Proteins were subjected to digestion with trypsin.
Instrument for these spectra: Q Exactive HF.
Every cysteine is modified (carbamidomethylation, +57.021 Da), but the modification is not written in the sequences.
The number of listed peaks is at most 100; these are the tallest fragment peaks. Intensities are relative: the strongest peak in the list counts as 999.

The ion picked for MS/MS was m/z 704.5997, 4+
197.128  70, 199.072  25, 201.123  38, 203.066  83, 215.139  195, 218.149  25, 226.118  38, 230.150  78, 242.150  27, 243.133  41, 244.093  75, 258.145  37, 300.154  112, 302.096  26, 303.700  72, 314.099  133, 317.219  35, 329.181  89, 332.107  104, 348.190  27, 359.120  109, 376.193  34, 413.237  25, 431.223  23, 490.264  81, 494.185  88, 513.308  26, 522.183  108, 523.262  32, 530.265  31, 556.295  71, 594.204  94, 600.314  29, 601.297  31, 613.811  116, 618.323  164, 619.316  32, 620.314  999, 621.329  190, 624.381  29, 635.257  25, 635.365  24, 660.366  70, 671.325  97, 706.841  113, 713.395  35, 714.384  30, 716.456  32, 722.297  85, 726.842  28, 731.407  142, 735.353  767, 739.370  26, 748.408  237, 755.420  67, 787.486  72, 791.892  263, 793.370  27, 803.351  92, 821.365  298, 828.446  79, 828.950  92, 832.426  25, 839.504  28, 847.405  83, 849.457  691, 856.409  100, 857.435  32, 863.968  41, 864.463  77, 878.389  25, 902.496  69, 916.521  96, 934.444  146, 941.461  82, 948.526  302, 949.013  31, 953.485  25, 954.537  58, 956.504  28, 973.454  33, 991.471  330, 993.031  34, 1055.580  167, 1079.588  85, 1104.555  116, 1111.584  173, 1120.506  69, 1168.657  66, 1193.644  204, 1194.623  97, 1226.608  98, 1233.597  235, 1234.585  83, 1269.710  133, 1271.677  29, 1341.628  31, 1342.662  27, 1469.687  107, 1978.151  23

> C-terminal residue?
R, that is, arginine.

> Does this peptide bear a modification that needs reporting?
The answer is no.

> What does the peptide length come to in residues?
Length: 25 residues.

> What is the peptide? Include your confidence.
DSEFDKVIGLEIGADDYVTKPFSNR
Posterior probability: 0.99

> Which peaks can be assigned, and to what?
376.193 y3, 523.262 y4, 620.314 y5, 748.408 y6, 849.457 y7, 948.526 y8, 1111.584 y9, 556.295 y9++, 1226.608 y10, 613.811 y10++, 1341.628 y11, 671.325 y11++, 706.841 y12++, 1469.687 y13, 735.353 y13++, 791.892 y14++, 856.409 y15++, 941.461 y17++, 203.066 b2, 332.107 b3, 594.204 b5, 722.297 b6, 821.365 b7, 934.444 b8, 991.471 b9, 1104.555 b10, 1233.597 b11, 832.426 y7-NH3, 726.842 y13-NH3++, 847.405 y15-H2O++, 314.099 b3-H2O, 803.351 b7-H2O, 973.454 b9-H2O, 793.370 a7, 201.123 internal VT, 215.139 internal LE-CO, 230.150 internal TK, 242.150 internal IGA, 243.133 internal LE, 244.093 internal GAD, 300.154 internal GLE, 302.096 internal ADD, 359.120 internal GADD, 413.237 internal IGLE, 490.264 internal FDKV
Likely also present: QAYIAAIVSGLAGDTITITDSKGHIVAK, 4+, precursor 704.14. Ions: 218.149 y2, 317.219 y3, 618.323 b6, 624.381 y6, 731.407 b7, 839.504 y8, 954.537 y9, 1055.580 y10, 1168.657 y11, 1269.710 y12